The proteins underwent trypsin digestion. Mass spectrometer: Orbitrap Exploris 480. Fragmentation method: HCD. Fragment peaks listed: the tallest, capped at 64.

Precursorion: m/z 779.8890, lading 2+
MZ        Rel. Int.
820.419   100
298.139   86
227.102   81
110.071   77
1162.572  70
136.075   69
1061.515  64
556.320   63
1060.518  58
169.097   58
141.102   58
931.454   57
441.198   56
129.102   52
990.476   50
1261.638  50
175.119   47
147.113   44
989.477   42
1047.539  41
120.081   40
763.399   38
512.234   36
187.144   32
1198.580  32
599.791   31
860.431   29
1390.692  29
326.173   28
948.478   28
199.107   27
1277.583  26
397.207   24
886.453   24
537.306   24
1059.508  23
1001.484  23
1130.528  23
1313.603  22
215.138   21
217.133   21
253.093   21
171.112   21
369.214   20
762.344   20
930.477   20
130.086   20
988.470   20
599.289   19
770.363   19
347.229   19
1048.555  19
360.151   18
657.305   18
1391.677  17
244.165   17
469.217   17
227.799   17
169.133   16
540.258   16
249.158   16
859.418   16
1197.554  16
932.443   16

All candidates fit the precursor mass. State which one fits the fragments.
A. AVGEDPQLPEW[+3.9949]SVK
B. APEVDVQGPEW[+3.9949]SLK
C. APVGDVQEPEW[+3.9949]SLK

The answer is B, APEVDVQGPEW[+3.9949]SLK. Matched b and y ions by option: 3 for A, 14 for B and 6 for C.

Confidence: strong
Fragment assignments: 147.113 is y1; 347.229 is y3; 537.306 is y4; 763.399 is y6; 820.419 is y7; 948.478 is y8; 1047.539 is y9; 1162.572 is y10; 1261.638 is y11; 1390.692 is y12; 169.097 is b2; 298.139 is b3; 397.207 is b4; 512.234 is b5; 129.102 is y1-H2O; 130.086 is y1-NH3; 930.477 is y8-H2O; 931.454 is y8-NH3; 141.102 is a2; 369.214 is a4; 326.173 is internal PEV; 441.198 is internal PEVD